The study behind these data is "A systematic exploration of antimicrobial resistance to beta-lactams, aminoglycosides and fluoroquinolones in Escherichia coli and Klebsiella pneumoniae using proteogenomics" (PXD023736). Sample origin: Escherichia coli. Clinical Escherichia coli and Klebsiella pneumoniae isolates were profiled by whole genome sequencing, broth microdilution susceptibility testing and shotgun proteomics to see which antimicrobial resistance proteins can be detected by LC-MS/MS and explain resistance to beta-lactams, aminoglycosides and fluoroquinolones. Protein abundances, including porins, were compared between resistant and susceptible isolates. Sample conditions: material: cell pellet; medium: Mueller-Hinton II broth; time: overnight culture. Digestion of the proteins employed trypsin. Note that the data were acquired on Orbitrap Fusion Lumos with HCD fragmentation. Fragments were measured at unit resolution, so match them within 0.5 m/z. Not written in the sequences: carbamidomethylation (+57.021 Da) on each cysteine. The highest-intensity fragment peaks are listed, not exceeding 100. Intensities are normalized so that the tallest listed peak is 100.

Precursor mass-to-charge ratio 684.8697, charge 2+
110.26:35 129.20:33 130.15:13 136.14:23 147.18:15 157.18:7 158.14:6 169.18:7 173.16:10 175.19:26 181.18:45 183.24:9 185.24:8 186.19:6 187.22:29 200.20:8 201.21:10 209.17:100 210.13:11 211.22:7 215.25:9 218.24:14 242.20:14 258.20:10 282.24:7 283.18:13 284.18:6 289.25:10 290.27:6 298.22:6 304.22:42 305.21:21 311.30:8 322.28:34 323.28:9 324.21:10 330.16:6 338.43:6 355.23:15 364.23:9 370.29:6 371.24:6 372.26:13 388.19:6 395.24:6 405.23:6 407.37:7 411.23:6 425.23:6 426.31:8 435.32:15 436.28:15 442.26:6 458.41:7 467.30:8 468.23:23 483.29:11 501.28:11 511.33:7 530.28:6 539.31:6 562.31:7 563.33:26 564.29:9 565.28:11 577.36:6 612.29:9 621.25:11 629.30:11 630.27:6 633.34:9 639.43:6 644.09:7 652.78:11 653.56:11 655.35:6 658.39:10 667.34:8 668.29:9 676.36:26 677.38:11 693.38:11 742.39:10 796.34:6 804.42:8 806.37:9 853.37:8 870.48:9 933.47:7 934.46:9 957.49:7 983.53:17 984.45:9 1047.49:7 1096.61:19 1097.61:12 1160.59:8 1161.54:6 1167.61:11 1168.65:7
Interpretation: HALLQIQEM(ox)AAK (0.99)
Calculated mass: 1367.7231 Da
Precursor mass error: +1.3 ppm
Matched intensity: 37%
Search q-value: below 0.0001
Source protein: PFL-like enzyme TdcE (tdcE, P42632)
Residues: 233-244
Peak assignments: y1+ = 147.18, y2+ = 218.24, y3+ = 289.25, y4+ = 436.28, y5+ = 565.28, y6+ = 693.38, y7+ = 806.37, y8+ = 934.46, y10+ = 1160.59, b2+ = 209.17, b3+ = 322.28, b4+ = 435.32, b5+ = 563.33, b7+ = 804.42, b8+ = 933.47, y1-H2O+ = 129.20, y2-H2O+ = 200.20, y2-NH3+ = 201.21, b3-H2O+ = 304.22, b6-H2O+ = 658.39, a2+ = 181.18, a4+ = 407.37, b5+ 13C = 564.29, y10+ 13C = 1161.54